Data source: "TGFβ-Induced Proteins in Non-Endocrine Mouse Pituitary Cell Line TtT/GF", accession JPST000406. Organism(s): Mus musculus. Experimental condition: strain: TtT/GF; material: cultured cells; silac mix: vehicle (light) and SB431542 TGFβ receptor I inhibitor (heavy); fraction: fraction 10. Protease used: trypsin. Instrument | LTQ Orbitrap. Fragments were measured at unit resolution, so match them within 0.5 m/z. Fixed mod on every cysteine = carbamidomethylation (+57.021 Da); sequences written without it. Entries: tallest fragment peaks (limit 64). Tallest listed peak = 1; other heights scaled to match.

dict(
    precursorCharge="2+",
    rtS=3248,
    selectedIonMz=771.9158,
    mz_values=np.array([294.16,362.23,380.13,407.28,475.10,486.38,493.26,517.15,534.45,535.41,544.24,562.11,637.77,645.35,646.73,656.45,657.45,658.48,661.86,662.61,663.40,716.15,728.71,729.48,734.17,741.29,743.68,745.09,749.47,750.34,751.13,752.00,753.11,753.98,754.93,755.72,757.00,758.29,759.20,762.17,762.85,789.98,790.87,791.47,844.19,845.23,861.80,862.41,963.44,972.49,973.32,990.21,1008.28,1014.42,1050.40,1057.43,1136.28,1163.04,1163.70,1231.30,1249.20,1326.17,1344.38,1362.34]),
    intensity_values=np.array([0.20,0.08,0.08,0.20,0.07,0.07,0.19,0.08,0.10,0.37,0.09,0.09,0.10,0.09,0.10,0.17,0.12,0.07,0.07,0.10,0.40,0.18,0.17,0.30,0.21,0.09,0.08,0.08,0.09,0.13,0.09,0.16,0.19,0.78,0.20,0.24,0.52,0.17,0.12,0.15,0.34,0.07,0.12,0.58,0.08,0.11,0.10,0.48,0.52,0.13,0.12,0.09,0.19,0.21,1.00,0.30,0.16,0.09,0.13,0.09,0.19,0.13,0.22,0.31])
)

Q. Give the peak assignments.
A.
294.16 → y2
407.28 → y3
535.41 → y4
663.40 → y5
791.47 → y6
862.41 → y7
963.44 → y8
1050.40 → y9
1163.70 → y10
646.73 → y11 2+
380.13 → b3
493.26 → b4
1008.28 → b9
1136.28 → b10
645.35 → y5-H2O
362.23 → b3-H2O
475.10 → b4-H2O
562.11 → b5-H2O
734.17 → b7-H2O
762.85 → prec-H2O 2+

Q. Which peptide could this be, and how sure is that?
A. YSELSTAQQQLIR[Label:13C(6)] (prob. 0.99)

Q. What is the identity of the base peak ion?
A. That's y9 at m/z 1050.40, in other words the last 9 residues (STAQQQLIR), charge 1+.

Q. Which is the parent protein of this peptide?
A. Exportin-T (Xpot, Q9CRT8), residues 68 to 80.